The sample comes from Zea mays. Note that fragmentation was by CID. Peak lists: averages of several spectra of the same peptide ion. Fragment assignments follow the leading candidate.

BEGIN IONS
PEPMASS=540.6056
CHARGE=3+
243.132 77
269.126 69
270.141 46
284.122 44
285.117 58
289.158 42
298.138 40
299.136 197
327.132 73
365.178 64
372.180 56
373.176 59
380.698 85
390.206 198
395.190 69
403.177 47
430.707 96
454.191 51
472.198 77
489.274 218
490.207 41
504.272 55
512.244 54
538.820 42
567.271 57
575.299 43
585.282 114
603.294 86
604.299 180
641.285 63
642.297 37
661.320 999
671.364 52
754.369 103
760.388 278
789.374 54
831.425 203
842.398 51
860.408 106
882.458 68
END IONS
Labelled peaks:
289.158 → y2 +NR
390.206 → y3 +T
489.274 → y4 +V
604.299 → y5 +D
661.320 → y6 +G
760.388 → y7 +V
380.698 → y7++
831.425 → y8 +A
403.177 → b4
490.207 → b5 +S
603.294 → b6 +I
789.374 → b7 +W
860.408 → b8 +A
373.176 → y3-NH3
270.141 → b3-H2O
472.198 → b5-H2O
585.282 → b6-H2O
842.398 → b8-H2O
575.299 → a6
Possible peptides:
* TSVDSIWAVGDVTNR, probability 0.99
PTMs: none
Elemental formula: C69H110N20O25
Calculated mass: 1618.7951 Da
Intensity explained: 67%
Cleavages seen: 10 of 14
Residues whose order the peaks leave open: T1-D4, N14-R15